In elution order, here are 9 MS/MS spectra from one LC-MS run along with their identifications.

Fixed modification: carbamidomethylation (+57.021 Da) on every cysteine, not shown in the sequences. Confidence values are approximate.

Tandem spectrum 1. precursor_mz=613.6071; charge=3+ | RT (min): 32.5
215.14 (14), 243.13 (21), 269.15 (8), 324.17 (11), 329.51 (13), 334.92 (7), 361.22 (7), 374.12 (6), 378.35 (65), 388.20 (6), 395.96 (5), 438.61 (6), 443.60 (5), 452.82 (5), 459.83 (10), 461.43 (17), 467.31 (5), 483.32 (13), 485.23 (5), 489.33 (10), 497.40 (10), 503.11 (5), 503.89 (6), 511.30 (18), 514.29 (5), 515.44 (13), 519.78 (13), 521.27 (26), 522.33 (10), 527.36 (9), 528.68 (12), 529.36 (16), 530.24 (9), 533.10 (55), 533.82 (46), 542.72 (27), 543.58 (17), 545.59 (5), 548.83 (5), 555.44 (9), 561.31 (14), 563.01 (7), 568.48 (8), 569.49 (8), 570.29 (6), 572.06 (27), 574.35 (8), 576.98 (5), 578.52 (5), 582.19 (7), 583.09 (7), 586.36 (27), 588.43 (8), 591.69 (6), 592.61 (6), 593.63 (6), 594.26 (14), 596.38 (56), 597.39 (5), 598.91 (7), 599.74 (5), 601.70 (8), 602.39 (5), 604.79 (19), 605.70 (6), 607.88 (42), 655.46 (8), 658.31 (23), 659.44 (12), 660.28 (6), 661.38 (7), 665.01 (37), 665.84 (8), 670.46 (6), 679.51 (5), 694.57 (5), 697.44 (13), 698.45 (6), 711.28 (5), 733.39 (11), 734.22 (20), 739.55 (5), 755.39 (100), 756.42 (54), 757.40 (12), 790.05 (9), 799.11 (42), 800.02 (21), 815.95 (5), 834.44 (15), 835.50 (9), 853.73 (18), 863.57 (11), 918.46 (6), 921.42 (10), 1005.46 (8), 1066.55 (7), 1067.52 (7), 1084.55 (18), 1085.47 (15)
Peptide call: LEMHWHSYPHCWR
Reliability: 0.99
Explained intensity: 55%; Protein: Isoleucine--tRNA ligase (ileS, A0A9X5LTS6); Position in protein: 423-435; Observed mass: 1837.799 Da; Residues the ladder does not order: W12-R13
Labelled peaks: a2 at 215.14, b2 at 243.13, y2 at 361.22, b3 at 374.12, y5 2+ at 378.35, y6 2+ at 459.83, b7 2+ at 461.43, b4 at 511.30, y3 at 521.27, y3 isotope at 522.33, y11 3+ at 533.10, b8-H2O 2+ at 533.82, b8 2+ at 542.72, y8 2+ at 572.06, p-H2O 3+ at 607.88, y4 at 658.31, y4 isotope at 659.44, y9 2+ at 665.01, b5 at 697.44, b5 isotope at 698.45, y10 2+ at 733.39, y5 at 755.39, y5 isotope at 756.42, y11 2+ at 799.11, b6 at 834.44, b6 isotope at 835.50, y12 2+ at 863.57, y6 at 918.46, b7 at 921.42, y7 at 1005.46, b8-H2O at 1066.55, b8 at 1084.55, b8 isotope at 1085.47

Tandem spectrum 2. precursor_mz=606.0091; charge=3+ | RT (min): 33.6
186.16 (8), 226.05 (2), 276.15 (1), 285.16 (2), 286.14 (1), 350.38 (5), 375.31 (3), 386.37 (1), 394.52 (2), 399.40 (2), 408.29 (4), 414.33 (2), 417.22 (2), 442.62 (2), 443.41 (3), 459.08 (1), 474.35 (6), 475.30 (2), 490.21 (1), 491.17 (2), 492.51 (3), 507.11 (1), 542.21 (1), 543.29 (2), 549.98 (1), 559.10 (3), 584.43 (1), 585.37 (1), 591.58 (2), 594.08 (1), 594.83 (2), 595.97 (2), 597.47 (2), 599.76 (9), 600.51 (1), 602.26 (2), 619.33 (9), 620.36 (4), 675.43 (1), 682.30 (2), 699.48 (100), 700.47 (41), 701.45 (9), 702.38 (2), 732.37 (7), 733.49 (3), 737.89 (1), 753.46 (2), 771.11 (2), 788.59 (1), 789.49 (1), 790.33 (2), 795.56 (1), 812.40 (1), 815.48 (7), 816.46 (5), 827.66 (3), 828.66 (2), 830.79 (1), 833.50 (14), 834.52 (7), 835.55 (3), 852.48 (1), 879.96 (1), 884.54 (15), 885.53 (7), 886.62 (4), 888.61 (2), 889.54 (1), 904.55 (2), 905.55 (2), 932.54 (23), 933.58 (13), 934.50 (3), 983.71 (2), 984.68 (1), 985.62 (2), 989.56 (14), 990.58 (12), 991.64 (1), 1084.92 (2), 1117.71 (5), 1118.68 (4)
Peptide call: REGFELTVGKPQVVTR
Reliability: 0.99
Explained intensity: 70%; Protein: Large ribosomal subunit assembly factor BipA (bipA, U1FAX6); Position in protein: 389-404; Observed mass: 1815.005 Da; Residues the ladder does not order: R1-E5, P11-Q12, V14-R16
Labelled peaks: y6 2+ at 350.38, y3 at 375.31, y7 2+ at 414.33, b7 2+ at 417.22, y4 at 474.35, y4 isotope at 475.30, y9 2+ at 492.51, b5 at 619.33, b5 isotope at 620.36, y6 at 699.48, y6 isotope at 700.47, b6 at 732.37, b6 isotope at 733.49, b7-H2O at 815.48, y7 at 827.66, y7 isotope at 828.66, b7 at 833.50, b7 isotope at 834.52, y8 at 884.54, y8 isotope at 885.53, b8 at 932.54, b8 isotope at 933.58, y9 at 983.71, y9 isotope at 984.68, b9 at 989.56, b10 at 1117.71, b10 isotope at 1118.68

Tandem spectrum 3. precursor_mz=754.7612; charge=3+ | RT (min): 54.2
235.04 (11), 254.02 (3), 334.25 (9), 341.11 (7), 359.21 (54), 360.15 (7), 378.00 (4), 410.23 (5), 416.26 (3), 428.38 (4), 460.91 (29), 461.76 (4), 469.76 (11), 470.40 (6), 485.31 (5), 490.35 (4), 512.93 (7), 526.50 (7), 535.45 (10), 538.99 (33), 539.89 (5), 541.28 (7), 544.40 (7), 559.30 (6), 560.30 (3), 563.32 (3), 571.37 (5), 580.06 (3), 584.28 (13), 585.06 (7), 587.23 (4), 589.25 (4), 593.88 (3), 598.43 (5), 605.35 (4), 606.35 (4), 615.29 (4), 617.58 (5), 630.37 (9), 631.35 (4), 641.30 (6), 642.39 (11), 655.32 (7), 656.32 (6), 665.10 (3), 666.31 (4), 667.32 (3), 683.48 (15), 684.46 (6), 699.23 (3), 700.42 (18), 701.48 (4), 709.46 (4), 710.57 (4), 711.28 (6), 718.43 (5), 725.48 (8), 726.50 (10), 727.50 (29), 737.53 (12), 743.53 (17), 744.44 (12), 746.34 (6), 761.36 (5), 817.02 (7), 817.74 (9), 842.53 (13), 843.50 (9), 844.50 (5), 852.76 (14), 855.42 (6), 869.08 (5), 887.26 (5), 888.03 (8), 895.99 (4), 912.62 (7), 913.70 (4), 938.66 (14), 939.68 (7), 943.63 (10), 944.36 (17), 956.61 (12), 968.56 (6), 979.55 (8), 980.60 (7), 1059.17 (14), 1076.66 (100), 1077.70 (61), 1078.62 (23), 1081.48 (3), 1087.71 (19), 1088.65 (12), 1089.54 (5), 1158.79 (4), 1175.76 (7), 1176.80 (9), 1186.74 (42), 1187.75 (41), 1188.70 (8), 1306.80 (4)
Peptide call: RLGASVVATTMVPHVIASIPDK
Reliability: 0.99
Explained intensity: 53%; Protein: DoxX family protein (H641_02078, U1FE81); Position in protein: 85-106; Observed mass: 2261.262 Da; Residues the ladder does not order: R1-G3, A4-S5, A8-T10, S18-I19, P20-K22
Labelled peaks: y3 at 359.21, y3 isotope at 360.15, b5 at 485.31, b11-H2O 2+ at 535.45, y10 2+ at 538.99, b11 2+ at 544.40, y5 at 559.30, b6 at 584.28, b12 2+ at 593.88, y6 at 630.37, y6 isotope at 631.35, b13 2+ at 642.39, b7 at 683.48, b7 isotope at 684.46, y7-H2O at 725.48, a8 or y7-NH3 at 726.50, b8-NH3 at 737.53, y7 at 743.53, b16 2+ at 817.02, y8 at 842.53, b17 2+ at 852.76, b10-H2O at 938.66, b10-H2O isotope at 939.68, b19-H2O 2+ at 943.63, b10 at 956.61, y19 2+ at 968.56, y9 at 979.55, y10 at 1076.66, y10 isotope at 1077.70, b11 at 1087.71, b11 isotope at 1088.65, y11 at 1175.76, b12 at 1186.74, y12 at 1306.80

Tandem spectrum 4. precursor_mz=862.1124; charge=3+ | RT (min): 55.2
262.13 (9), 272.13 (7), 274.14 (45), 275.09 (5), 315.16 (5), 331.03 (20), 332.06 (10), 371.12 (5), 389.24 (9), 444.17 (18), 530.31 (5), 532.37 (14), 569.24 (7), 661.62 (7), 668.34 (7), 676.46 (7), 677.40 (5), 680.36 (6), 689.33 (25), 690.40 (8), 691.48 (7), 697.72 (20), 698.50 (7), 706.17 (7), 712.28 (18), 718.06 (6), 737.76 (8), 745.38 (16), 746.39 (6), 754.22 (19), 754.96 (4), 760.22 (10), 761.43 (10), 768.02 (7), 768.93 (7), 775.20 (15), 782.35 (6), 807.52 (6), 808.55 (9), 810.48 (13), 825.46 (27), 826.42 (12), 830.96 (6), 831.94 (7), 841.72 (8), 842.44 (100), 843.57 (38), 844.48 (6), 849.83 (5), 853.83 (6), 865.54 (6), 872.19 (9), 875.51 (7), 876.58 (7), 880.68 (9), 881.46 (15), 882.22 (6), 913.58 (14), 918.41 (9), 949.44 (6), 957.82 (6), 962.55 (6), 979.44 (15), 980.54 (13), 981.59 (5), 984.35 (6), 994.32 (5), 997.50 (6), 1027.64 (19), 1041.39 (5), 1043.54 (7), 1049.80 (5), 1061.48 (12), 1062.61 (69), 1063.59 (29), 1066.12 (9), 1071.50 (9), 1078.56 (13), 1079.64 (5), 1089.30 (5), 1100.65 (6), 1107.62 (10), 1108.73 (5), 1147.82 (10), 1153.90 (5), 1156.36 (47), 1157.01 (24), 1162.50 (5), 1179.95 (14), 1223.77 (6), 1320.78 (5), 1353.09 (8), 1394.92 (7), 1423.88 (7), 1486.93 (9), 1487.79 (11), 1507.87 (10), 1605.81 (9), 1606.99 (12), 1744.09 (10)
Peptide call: NFSLPHEPAGTIEIVHPGAIDDVR
Reliability: 0.99
Explained intensity: 40%; Observed mass: 2583.315 Da; Residues the ladder does not order: N1-F2, S3-E7, A9-G10, T11-I12, G18-D21, V23-R24
Labelled peaks: b2 at 262.13, y2 at 274.14, y3-H2O at 371.12, y3 at 389.24, b4-H2O at 444.17, a6 at 668.34, b13 2+ at 697.72, y7 at 745.38, y7 isotope at 746.39, b14 2+ at 754.22, y14 2+ at 768.02, y22 3+ at 775.20, b7 at 825.46, b7 isotope at 826.42, y16 2+ at 831.94, y8 at 842.44, y8 isotope at 843.57, b16 2+ at 872.19, y17 2+ at 880.68, y9-NH3 at 962.55, y9 at 979.44, y10 at 1078.56, y10 isotope at 1079.64, b22 2+ at 1156.36, y12 at 1320.78, b15 at 1605.81

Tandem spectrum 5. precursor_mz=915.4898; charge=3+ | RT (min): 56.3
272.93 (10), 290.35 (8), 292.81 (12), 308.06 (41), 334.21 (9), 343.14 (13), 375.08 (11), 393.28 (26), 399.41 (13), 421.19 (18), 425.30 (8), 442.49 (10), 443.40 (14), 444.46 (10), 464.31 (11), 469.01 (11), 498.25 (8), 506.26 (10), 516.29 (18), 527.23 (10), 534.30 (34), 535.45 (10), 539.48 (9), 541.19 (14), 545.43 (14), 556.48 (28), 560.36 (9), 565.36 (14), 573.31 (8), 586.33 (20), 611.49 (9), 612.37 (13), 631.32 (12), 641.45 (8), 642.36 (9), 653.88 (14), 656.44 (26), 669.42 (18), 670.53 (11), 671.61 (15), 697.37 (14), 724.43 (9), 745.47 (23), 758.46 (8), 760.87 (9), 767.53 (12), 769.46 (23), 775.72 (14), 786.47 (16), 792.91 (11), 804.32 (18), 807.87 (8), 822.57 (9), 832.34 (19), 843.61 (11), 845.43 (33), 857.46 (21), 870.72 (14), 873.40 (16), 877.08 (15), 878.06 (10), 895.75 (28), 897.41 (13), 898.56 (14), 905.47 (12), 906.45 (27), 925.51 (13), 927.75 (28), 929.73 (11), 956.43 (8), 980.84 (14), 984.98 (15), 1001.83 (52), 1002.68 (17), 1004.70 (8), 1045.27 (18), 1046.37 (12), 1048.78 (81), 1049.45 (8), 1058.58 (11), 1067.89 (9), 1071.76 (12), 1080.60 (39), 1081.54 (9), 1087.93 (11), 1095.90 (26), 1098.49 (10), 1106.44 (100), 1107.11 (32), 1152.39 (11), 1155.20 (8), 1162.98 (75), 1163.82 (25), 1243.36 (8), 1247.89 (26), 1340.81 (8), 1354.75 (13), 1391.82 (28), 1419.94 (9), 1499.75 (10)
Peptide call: SYGLLDQNTYTFLVKPTANKTEIK
Reliability: 0.99
Explained intensity: 33%; Protein: Large ribosomal subunit protein uL23 (rplW, U1ETM8); Position in protein: 22-45; Observed mass: 2743.448 Da; Residues the ladder does not order: S1-Y2, Q7-N8, Y10-F12, L13-K15, P16-E22, I23-K24
Labelled peaks: b3-H2O at 290.35, b3 at 308.06, b4 at 421.19, b5-H2O at 516.29, b5 at 534.30, b5 isotope at 535.45, b6-H2O at 631.32, y12 2+ at 671.61, b8-H2O at 873.40, y15 2+ at 877.08, y16 2+ at 927.75, y9 at 1001.83, y9 isotope at 1002.68, y18 2+ at 1048.78, y19 2+ at 1106.44, y20 2+ at 1162.98, b22 2+ at 1243.36, y22 2+ at 1247.89

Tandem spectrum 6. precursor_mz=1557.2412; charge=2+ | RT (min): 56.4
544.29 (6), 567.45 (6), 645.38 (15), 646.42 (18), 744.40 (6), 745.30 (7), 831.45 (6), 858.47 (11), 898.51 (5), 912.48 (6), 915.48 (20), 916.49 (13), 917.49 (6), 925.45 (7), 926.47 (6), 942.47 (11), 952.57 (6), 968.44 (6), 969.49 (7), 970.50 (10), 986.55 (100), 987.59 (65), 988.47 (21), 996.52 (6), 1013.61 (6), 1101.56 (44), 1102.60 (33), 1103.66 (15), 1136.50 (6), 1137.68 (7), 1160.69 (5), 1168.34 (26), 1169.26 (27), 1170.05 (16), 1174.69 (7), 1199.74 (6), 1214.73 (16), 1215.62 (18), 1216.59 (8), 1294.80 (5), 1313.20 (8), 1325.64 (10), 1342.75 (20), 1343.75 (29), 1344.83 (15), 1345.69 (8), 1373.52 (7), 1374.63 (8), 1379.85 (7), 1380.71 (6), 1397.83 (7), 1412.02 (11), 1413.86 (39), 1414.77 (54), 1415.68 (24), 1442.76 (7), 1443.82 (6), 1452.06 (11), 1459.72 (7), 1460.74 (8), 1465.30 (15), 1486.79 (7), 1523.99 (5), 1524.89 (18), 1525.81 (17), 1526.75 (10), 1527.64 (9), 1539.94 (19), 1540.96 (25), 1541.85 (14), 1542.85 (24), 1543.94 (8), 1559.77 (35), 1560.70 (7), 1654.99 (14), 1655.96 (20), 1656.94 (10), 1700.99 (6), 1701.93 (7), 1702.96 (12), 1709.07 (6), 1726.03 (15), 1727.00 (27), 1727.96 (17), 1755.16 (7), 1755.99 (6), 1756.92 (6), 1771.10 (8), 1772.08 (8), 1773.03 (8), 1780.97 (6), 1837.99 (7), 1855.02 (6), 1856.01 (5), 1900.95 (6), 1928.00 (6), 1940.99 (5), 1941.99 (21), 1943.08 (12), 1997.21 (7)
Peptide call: GETGQQLEVACSQALQAQIDAGNVTMHTR
Reliability: 0.99
Explained intensity: 39%; Protein: Succinate dehydrogenase (sdhA, A0A9X5LTU8); Position in protein: 173-201; Observed mass: 3112.468 Da; Residues the ladder does not order: G1-V9, S12-Q13, M26-R29
Labelled peaks: y4 at 544.29, y5 at 645.38, y6 at 744.40, y7 at 858.47, y8-NH3 at 898.51, y8 at 915.48, y8 isotope at 916.49, b9-NH3 at 925.45, b9 at 942.47, y9-H2O at 968.44, y9-NH3 at 969.49, y9 at 986.55, y9 isotope at 987.59, b10-NH3 at 996.52, b10 at 1013.61, y10 at 1101.56, y10 isotope at 1102.60, y11 at 1214.73, y12-NH3 at 1325.64, y12 at 1342.75, y13 or y26 2+ at 1413.86, b14-NH3 at 1442.76, b14-NH3 isotope at 1443.82, b14 at 1459.72, b14 isotope at 1460.74, y14 at 1541.85, y15 at 1654.99, b16 at 1700.99, b16 isotope at 1701.93, y16 at 1726.03, y18 at 1940.99

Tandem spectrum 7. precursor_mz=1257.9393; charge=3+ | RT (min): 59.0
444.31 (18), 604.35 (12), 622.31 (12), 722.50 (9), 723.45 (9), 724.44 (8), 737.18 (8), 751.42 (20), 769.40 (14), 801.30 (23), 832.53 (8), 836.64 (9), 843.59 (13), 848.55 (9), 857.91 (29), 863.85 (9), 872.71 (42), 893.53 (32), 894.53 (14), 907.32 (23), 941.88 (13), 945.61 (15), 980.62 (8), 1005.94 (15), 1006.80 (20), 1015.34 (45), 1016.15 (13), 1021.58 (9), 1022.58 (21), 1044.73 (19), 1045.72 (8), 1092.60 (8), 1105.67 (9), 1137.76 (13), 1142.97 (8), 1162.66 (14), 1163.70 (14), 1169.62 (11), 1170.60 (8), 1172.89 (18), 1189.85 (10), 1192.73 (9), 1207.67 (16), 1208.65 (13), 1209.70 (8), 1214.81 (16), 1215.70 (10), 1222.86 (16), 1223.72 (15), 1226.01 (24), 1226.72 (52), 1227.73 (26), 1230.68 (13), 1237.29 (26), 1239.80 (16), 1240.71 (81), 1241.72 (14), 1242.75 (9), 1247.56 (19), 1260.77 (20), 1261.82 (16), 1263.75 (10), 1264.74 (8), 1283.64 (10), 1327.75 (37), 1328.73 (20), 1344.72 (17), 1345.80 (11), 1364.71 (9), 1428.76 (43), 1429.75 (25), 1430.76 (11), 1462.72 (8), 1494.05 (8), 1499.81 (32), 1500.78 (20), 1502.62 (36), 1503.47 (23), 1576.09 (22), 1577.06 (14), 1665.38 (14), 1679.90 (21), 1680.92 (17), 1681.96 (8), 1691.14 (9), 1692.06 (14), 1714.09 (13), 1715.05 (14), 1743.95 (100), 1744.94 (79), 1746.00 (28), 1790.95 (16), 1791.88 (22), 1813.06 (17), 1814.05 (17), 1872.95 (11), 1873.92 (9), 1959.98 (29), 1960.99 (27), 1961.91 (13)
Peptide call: TLDEYFPNKVHQQIVSEPFATTGM[Oxidation]EGNYDVVAR
Reliability: 0.99
Explained intensity: 53%; Observed mass: 3770.796 Da; Residues the ladder does not order: T1-Y5, P7-V10, I14-V15, P18-F19, Y28-D29, V30-R33
Labelled peaks: y4 at 444.31, b5-H2O or b10 2+ at 604.35, b5 at 622.31, y6 at 722.50, b12 2+ at 737.18, b6-H2O at 751.42, b6 at 769.40, b13 2+ at 801.30, y7 at 836.64, y16 2+ at 872.71, y8 at 893.53, y8 isotope at 894.53, b15 2+ at 907.32, b8 or y18 2+ at 980.62, b17 2+ at 1015.34, y9 at 1022.58, y10 at 1169.62, y10 isotope at 1170.60, b20 2+ at 1172.89, b10 at 1207.67, y11 at 1226.72, y11 isotope at 1227.73, y12 at 1327.75, y12 isotope at 1328.73, b11 at 1344.72, b11 isotope at 1345.80, y13 at 1428.76, y13 isotope at 1429.75, y14 at 1499.81, y14 isotope at 1500.78, y27 2+ at 1502.62, y28 2+ at 1576.09, y16 at 1743.95, y16 isotope at 1744.94, b15 at 1813.06, b15 isotope at 1814.05, y17 at 1872.95, y17 isotope at 1873.92, y18 at 1959.98, y18 isotope at 1960.99

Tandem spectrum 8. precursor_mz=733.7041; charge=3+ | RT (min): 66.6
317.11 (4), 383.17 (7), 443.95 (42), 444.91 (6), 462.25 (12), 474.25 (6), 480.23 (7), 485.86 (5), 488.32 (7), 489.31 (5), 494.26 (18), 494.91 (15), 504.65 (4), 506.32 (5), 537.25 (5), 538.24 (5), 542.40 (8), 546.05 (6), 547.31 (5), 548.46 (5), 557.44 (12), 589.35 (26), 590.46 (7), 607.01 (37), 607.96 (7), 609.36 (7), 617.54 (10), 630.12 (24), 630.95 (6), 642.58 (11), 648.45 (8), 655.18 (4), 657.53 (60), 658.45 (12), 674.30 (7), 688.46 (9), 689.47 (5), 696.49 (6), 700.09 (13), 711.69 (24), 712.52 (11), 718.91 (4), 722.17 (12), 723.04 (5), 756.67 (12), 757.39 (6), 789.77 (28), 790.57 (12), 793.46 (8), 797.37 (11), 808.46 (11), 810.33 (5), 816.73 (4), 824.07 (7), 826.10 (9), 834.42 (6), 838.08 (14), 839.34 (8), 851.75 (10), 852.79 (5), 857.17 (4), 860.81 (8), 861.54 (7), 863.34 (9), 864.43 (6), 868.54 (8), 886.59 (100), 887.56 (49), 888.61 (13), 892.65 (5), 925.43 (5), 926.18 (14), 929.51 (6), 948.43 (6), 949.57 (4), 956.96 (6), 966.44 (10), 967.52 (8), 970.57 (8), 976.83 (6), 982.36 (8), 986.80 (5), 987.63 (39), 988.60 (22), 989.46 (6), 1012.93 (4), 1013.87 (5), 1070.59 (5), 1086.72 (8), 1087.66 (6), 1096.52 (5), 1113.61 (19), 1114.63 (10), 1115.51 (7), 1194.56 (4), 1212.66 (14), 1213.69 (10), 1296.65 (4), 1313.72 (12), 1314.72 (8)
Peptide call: SAASYGGDVSAFVTPTVTEALR
Reliability: 0.99
Explained intensity: 52%; Protein: Phosphopantetheine adenylyltransferase (coaD, U1F8X6); Position in protein: 131-152; Observed mass: 2198.090 Da; Residues the ladder does not order: S1-Y5, G7-V9, S10-A11, P15-T16, E19-R22
Labelled peaks: y8 2+ at 443.95, b5-H2O at 462.25, b5 at 480.23, y4 at 488.32, b6 at 537.25, b12 2+ at 557.44, y5 at 589.35, y5 isotope at 590.46, b13 2+ at 607.01, y11 2+ at 617.54, b14 2+ at 657.53, y6 at 688.46, y13 2+ at 696.49, b16 2+ at 756.67, b9 at 808.46, y17-H2O 2+ at 851.75, y8-H2O at 868.54, y8 at 886.59, y8 isotope at 887.56, b11 at 966.44, y9-NH3 at 970.57, y9 at 987.63, y9 isotope at 988.60, y10 at 1086.72, y10 isotope at 1087.66, b12 at 1113.61, b12 isotope at 1114.63, b13 at 1212.66, b13 isotope at 1213.69, b14 at 1313.72, b14 isotope at 1314.72

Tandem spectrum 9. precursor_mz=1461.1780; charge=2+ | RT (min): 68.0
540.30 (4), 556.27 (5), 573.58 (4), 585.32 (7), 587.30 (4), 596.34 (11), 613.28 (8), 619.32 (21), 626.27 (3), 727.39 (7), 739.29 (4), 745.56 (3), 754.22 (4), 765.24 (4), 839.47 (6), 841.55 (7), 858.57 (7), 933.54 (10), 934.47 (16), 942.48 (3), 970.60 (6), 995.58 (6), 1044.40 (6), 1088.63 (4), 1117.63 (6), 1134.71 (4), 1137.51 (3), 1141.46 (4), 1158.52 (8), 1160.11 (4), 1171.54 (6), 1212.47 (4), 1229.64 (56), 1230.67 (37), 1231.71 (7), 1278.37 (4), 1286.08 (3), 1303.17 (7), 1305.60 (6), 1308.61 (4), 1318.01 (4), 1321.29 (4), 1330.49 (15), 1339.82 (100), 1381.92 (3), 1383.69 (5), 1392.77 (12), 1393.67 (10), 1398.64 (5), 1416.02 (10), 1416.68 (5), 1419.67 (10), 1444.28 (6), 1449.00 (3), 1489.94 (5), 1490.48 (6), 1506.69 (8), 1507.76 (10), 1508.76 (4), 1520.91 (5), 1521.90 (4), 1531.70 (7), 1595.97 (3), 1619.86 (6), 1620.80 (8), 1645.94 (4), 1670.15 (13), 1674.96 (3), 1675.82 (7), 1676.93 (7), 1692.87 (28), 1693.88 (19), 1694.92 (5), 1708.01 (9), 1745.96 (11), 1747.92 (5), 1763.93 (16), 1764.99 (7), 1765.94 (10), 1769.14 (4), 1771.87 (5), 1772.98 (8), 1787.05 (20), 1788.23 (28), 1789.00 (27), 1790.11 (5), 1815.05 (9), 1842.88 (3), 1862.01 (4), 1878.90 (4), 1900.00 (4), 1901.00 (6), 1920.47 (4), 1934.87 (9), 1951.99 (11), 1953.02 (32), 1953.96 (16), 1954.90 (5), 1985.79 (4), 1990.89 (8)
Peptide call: LMPGQGCILGMGSINYPAQWQGGSDQR
Reliability: 0.90
Explained intensity: 33%; Protein: Alpha-ketoglutarate decarboxylase (kgd, U1F1W3); Position in protein: 308-334; Observed mass: 2920.341 Da; Residues the ladder does not order: L1-L9, G10-M11, G12-S13, P17-Q19, W20-Q21, G22-R27
Labelled peaks: y6 at 619.32, b7-NH3 at 727.39, b8-H2O at 839.47, y8 at 933.54, b9 at 970.60, y11 at 1229.64, y11 isotope at 1230.67, y12 at 1392.77, y12 isotope at 1393.67, y13 at 1506.69, y14 at 1619.86, b16-H2O at 1674.96, b16-NH3 at 1675.82, b16-NH3 isotope at 1676.93, b16 at 1692.87, b16 isotope at 1693.88, y16-H2O at 1745.96, y16 at 1763.93, y16 isotope at 1764.99, b17-H2O at 1771.87, b17-NH3 at 1772.98, b18-H2O at 1842.88, y18-NH3 at 1934.87, y18 at 1951.99

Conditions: This sample is of Cutibacterium granulosum DSM 20700 origin. The protease here was trypsin. Acquired on Orbitrap Fusion Lumos with CID. Fragments were measured at unit resolution, so match them within 0.5 m/z.